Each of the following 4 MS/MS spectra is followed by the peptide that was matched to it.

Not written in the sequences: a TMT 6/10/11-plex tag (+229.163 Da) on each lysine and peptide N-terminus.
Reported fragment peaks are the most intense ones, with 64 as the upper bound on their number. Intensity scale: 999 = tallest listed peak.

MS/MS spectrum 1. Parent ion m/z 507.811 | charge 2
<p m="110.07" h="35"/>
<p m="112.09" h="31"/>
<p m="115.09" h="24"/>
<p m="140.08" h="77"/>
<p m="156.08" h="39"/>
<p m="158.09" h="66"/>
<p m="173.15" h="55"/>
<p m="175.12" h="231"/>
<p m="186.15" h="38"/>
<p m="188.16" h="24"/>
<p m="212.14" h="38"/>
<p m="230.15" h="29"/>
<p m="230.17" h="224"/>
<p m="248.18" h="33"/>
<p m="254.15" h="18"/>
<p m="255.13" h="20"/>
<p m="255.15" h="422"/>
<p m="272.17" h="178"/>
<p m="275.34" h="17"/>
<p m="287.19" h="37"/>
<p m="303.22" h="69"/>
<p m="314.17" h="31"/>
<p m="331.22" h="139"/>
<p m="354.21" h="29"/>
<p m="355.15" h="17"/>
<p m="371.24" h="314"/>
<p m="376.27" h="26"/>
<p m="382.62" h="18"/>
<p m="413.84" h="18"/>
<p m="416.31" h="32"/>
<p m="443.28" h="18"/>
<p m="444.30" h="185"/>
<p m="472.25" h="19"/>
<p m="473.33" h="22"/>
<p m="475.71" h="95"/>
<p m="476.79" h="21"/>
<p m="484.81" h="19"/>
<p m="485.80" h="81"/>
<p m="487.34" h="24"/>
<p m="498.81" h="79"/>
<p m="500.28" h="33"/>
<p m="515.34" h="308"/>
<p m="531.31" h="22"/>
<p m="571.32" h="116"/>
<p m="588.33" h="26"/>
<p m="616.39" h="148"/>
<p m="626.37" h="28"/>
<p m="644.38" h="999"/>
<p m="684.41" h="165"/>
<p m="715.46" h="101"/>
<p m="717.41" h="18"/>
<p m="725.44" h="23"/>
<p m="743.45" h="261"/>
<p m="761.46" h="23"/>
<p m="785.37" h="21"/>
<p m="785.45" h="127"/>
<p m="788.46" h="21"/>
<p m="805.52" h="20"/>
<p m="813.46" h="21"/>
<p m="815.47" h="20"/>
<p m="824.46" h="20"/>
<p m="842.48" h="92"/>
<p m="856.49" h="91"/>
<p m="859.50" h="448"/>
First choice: TLAEVPR
ID confidence: 99%
Theoretical neutral mass: 1013.6072 Da
Matched intensity: 70%
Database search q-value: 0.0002
Taxon: Canis lupus
Order taken from the database: none
Ions assigned:
<p m="110.07" h="35"/> (?)
<p m="112.09" h="31"/> (imm R-NH3)
<p m="115.09" h="24"/> (?)
<p m="140.08" h="77"/> (?)
<p m="156.08" h="39"/> (?)
<p m="158.09" h="66"/> (y1-NH3)
<p m="173.15" h="55"/> (?)
<p m="175.12" h="231"/> (y1)
<p m="186.15" h="38"/> (?)
<p m="188.16" h="24"/> (?)
<p m="212.14" h="38"/> (?)
<p m="230.15" h="29"/> (?)
<p m="230.17" h="224"/> (cleaved tag)
<p m="248.18" h="33"/> (?)
<p m="254.15" h="18"/> (?)
<p m="255.13" h="20"/> (?)
<p m="255.15" h="422"/> (y2-NH3)
<p m="272.17" h="178"/> (y2)
<p m="275.34" h="17"/> (?)
<p m="287.19" h="37"/> (?)
<p m="303.22" h="69"/> (a1)
<p m="314.17" h="31"/> (internal LAE)
<p m="331.22" h="139"/> (b1)
<p m="354.21" h="29"/> (y3-NH3)
<p m="355.15" h="17"/> (?)
<p m="371.24" h="314"/> (y3)
<p m="376.27" h="26"/> (?)
<p m="382.62" h="18"/> (?)
<p m="413.84" h="18"/> (?)
<p m="416.31" h="32"/> (a2)
<p m="443.28" h="18"/> (?)
<p m="444.30" h="185"/> (b2)
<p m="472.25" h="19"/> (?)
<p m="473.33" h="22"/> (?)
<p m="475.71" h="95"/> (?)
<p m="476.79" h="21"/> (?)
<p m="484.81" h="19"/> (?)
<p m="485.80" h="81"/> (?)
<p m="487.34" h="24"/> (a3)
<p m="498.81" h="79"/> (p-H2O^2)
<p m="500.28" h="33"/> (y4)
<p m="515.34" h="308"/> (b3)
<p m="531.31" h="22"/> (?)
<p m="571.32" h="116"/> (y5)
<p m="588.33" h="26"/> (?)
<p m="616.39" h="148"/> (a4)
<p m="626.37" h="28"/> (b4-H2O)
<p m="644.38" h="999"/> (b4)
<p m="684.41" h="165"/> (y6)
<p m="715.46" h="101"/> (a5)
<p m="717.41" h="18"/> (?)
<p m="725.44" h="23"/> (b5-H2O)
<p m="743.45" h="261"/> (b5)
<p m="761.46" h="23"/> (?)
<p m="785.37" h="21"/> (?)
<p m="785.45" h="127"/> (?)
<p m="788.46" h="21"/> (?)
<p m="805.52" h="20"/> (?)
<p m="813.46" h="21"/> (?)
<p m="815.47" h="20"/> (?)
<p m="824.46" h="20"/> (?)
<p m="842.48" h="92"/> (?)
<p m="856.49" h="91"/> (?)
<p m="859.50" h="448"/> (?)

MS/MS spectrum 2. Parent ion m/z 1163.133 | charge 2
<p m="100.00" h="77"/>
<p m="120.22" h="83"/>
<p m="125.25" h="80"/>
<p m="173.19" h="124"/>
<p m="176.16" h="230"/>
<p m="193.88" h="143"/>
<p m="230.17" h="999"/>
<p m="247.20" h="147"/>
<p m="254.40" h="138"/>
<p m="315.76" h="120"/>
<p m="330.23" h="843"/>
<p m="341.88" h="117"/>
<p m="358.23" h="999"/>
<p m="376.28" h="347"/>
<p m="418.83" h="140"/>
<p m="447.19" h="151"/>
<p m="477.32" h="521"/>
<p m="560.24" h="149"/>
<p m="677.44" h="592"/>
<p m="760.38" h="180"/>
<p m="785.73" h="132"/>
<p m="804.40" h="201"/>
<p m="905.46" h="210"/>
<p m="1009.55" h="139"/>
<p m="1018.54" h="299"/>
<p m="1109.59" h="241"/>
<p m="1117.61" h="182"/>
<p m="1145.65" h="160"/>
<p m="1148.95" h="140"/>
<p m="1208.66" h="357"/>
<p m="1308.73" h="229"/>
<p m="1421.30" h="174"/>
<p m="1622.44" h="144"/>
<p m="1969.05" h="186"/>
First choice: QPGYETLVVTSEDSITK
ID confidence: 99%
Theoretical neutral mass: 2324.2517 Da
Matched intensity: 66%
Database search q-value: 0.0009
Taxon: Canis lupus
Order taken from the database: P2-E5, T10-D13, S14-I15
Ions assigned:
<p m="100.00" h="77"/> (?)
<p m="120.22" h="83"/> (?)
<p m="125.25" h="80"/> (?)
<p m="173.19" h="124"/> (?)
<p m="176.16" h="230"/> (?)
<p m="193.88" h="143"/> (?)
<p m="230.17" h="999"/> (cleaved tag)
<p m="247.20" h="147"/> (?)
<p m="254.40" h="138"/> (?)
<p m="315.76" h="120"/> (?)
<p m="330.23" h="843"/> (a1)
<p m="341.88" h="117"/> (?)
<p m="358.23" h="999"/> (b1)
<p m="376.28" h="347"/> (y1)
<p m="418.83" h="140"/> (?)
<p m="447.19" h="151"/> (internal PGYE)
<p m="477.32" h="521"/> (y2)
<p m="560.24" h="149"/> (?)
<p m="677.44" h="592"/> (y4)
<p m="760.38" h="180"/> (?)
<p m="785.73" h="132"/> (?)
<p m="804.40" h="201"/> (b5)
<p m="905.46" h="210"/> (b6)
<p m="1009.55" h="139"/> (?)
<p m="1018.54" h="299"/> (b7)
<p m="1109.59" h="241"/> (y8)
<p m="1117.61" h="182"/> (b8)
<p m="1145.65" h="160"/> (?)
<p m="1148.95" h="140"/> (?)
<p m="1208.66" h="357"/> (y9)
<p m="1308.73" h="229"/> (?)
<p m="1421.30" h="174"/> (?)
<p m="1622.44" h="144"/> (?)
<p m="1969.05" h="186"/> (?)

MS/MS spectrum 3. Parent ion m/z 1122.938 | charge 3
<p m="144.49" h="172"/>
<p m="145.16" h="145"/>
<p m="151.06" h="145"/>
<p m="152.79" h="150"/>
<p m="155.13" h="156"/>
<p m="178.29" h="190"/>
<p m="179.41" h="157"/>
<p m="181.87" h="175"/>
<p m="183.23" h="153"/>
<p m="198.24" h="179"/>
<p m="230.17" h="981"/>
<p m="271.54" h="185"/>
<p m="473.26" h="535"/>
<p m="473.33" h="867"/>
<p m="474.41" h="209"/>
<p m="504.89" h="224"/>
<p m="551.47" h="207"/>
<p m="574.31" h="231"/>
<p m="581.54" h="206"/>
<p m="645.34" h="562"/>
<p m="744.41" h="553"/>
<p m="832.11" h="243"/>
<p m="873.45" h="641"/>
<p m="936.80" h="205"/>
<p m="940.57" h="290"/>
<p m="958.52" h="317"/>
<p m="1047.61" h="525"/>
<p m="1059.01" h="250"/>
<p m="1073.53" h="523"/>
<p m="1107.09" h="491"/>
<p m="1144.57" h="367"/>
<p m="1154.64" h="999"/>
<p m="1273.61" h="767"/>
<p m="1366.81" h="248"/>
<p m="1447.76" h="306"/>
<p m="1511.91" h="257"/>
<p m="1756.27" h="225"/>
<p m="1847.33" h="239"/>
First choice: QDTAVEAEAEPIDSAVKPVAGGGNEPK
ID confidence: 90%
Theoretical neutral mass: 3365.7923 Da
Matched intensity: 65%
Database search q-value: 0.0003
Order taken from the database: Q1-D2, A7-E8, P11-V16, P18-V19, A20-E25, P26-K27
Ions assigned:
<p m="144.49" h="172"/> (?)
<p m="145.16" h="145"/> (?)
<p m="151.06" h="145"/> (?)
<p m="152.79" h="150"/> (?)
<p m="155.13" h="156"/> (?)
<p m="178.29" h="190"/> (?)
<p m="179.41" h="157"/> (?)
<p m="181.87" h="175"/> (?)
<p m="183.23" h="153"/> (?)
<p m="198.24" h="179"/> (?)
<p m="230.17" h="981"/> (cleaved tag)
<p m="271.54" h="185"/> (?)
<p m="473.26" h="535"/> (b2)
<p m="473.33" h="867"/> (y2)
<p m="474.41" h="209"/> (?)
<p m="504.89" h="224"/> (?)
<p m="551.47" h="207"/> (?)
<p m="574.31" h="231"/> (b3)
<p m="581.54" h="206"/> (?)
<p m="645.34" h="562"/> (b4)
<p m="744.41" h="553"/> (b5)
<p m="832.11" h="243"/> (?)
<p m="873.45" h="641"/> (b6)
<p m="936.80" h="205"/> (?)
<p m="940.57" h="290"/> (?)
<p m="958.52" h="317"/> (y8)
<p m="1047.61" h="525"/> (y17^2)
<p m="1059.01" h="250"/> (?)
<p m="1073.53" h="523"/> (b8)
<p m="1107.09" h="491"/> (b17^2)
<p m="1144.57" h="367"/> (b9)
<p m="1154.64" h="999"/> (y10)
<p m="1273.61" h="767"/> (b10)
<p m="1366.81" h="248"/> (?)
<p m="1447.76" h="306"/> (?)
<p m="1511.91" h="257"/> (y11)
<p m="1756.27" h="225"/> (?)
<p m="1847.33" h="239"/> (?)

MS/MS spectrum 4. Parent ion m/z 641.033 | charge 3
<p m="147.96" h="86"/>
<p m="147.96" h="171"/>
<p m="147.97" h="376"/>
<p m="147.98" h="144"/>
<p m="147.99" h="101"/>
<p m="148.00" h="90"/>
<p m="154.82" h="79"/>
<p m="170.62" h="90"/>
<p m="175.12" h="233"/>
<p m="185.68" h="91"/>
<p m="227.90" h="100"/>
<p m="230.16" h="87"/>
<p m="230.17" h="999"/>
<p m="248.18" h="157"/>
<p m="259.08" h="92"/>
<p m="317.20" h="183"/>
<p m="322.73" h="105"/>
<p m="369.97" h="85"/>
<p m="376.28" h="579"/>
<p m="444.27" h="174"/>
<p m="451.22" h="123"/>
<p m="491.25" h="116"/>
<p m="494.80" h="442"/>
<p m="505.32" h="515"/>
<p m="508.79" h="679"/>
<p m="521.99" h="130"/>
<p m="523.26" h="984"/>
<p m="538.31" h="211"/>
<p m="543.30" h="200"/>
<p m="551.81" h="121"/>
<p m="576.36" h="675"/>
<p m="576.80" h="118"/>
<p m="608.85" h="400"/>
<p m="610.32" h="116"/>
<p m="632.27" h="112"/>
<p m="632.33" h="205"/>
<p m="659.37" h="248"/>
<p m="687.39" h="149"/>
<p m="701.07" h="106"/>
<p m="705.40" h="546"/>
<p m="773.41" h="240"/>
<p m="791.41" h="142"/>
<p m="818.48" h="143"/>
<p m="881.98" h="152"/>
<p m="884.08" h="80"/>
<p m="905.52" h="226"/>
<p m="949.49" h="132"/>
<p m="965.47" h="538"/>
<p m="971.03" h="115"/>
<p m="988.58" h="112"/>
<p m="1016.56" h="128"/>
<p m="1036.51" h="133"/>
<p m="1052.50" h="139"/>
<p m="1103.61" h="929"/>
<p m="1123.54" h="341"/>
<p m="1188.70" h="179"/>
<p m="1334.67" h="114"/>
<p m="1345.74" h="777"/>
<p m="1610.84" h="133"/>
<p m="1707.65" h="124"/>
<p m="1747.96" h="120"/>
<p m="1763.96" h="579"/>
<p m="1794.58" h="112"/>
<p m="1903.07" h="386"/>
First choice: KGGGEESLEAEK
ID confidence: 99%
Theoretical neutral mass: 1920.0773 Da
Matched intensity: 46%
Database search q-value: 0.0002
Order taken from the database: G3-E5
Ions assigned:
<p m="147.96" h="86"/> (?)
<p m="147.96" h="171"/> (?)
<p m="147.97" h="376"/> (?)
<p m="147.98" h="144"/> (?)
<p m="147.99" h="101"/> (?)
<p m="148.00" h="90"/> (?)
<p m="154.82" h="79"/> (?)
<p m="170.62" h="90"/> (?)
<p m="175.12" h="233"/> (?)
<p m="185.68" h="91"/> (?)
<p m="227.90" h="100"/> (?)
<p m="230.16" h="87"/> (?)
<p m="230.17" h="999"/> (cleaved tag)
<p m="248.18" h="157"/> (?)
<p m="259.08" h="92"/> (?)
<p m="317.20" h="183"/> (?)
<p m="322.73" h="105"/> (b2^2)
<p m="369.97" h="85"/> (?)
<p m="376.28" h="579"/> (y1)
<p m="444.27" h="174"/> (b5^2)
<p m="451.22" h="123"/> (?)
<p m="491.25" h="116"/> (?)
<p m="494.80" h="442"/> (?)
<p m="505.32" h="515"/> (y2)
<p m="508.79" h="679"/> (b6^2)
<p m="521.99" h="130"/> (?)
<p m="523.26" h="984"/> (?)
<p m="538.31" h="211"/> (?)
<p m="543.30" h="200"/> (b7-H2O^2)
<p m="551.81" h="121"/> (?)
<p m="576.36" h="675"/> (y3)
<p m="576.80" h="118"/> (?)
<p m="608.85" h="400"/> (b8^2)
<p m="610.32" h="116"/> (?)
<p m="632.27" h="112"/> (?)
<p m="632.33" h="205"/> (?)
<p m="659.37" h="248"/> (?)
<p m="687.39" h="149"/> (y4-H2O)
<p m="701.07" h="106"/> (?)
<p m="705.40" h="546"/> (y4)
<p m="773.41" h="240"/> (b11^2)
<p m="791.41" h="142"/> (?)
<p m="818.48" h="143"/> (y5)
<p m="881.98" h="152"/> (?)
<p m="884.08" h="80"/> (?)
<p m="905.52" h="226"/> (y6)
<p m="949.49" h="132"/> (?)
<p m="965.47" h="538"/> (?)
<p m="971.03" h="115"/> (?)
<p m="988.58" h="112"/> (?)
<p m="1016.56" h="128"/> (?)
<p m="1036.51" h="133"/> (?)
<p m="1052.50" h="139"/> (?)
<p m="1103.61" h="929"/> (b7)
<p m="1123.54" h="341"/> (?)
<p m="1188.70" h="179"/> (?)
<p m="1334.67" h="114"/> (y11)
<p m="1345.74" h="777"/> (b9)
<p m="1610.84" h="133"/> (?)
<p m="1707.65" h="124"/> (?)
<p m="1747.96" h="120"/> (?)
<p m="1763.96" h="579"/> (?)
<p m="1794.58" h="112"/> (?)
<p m="1903.07" h="386"/> (?)

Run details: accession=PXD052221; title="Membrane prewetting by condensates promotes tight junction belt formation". Sample from Canis lupus familiaris. Time-resolved APEX2 proximity proteomics of ZO-1 in MDCK-II cells after a calcium switch, to follow how tight junction composition changes during belt assembly. Samples are compared with the calcium-depleted state (time zero) using TMT10plex labelling. Proteolysis was carried out with trypsin. MS/MS acquired on Orbitrap Fusion Lumos.